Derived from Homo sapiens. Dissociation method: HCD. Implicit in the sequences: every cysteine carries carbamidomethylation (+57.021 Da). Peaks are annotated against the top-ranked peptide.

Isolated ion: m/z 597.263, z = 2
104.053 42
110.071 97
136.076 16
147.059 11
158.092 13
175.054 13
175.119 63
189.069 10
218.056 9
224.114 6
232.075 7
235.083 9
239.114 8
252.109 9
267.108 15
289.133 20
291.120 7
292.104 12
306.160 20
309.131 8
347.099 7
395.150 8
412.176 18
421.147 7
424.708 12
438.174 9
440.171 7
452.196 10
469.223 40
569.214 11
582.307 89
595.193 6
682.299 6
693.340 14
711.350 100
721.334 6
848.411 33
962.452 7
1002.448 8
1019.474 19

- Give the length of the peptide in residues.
  9 residues.

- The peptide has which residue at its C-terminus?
  R = arginine.

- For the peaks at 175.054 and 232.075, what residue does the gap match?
  Gap: 57.021 | Match: glycine (G) | Residue mass: 57.021

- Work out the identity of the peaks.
  711.350 → y(5)
110.071 → imm H
582.307 → y(4)
175.119 → y(1)
104.053 → imm M
469.223 → y(3)
848.411 → y(6)
306.160 → y(2)
289.133 → y(2)-NH3
1019.474 → y(8)
136.076 → imm Y
267.108 → HE internal
693.340 → y(5)-H2O
175.054 → b(1)
158.092 → y(1)-NH3
424.708 → y(6)^2
147.059 → a(1)
452.196 → y(3)-NH3
252.109 → NH internal
438.174 → GNHE internal
309.131 → GNH internal
239.114 → HE-CO internal
1002.448 → y(8)-NH3
962.452 → y(7)
232.075 → b(2)
595.193 → b(5)-NH3
224.114 → NH-CO internal

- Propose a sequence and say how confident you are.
  1. [+43.0058]-MGNHELYMR	0.99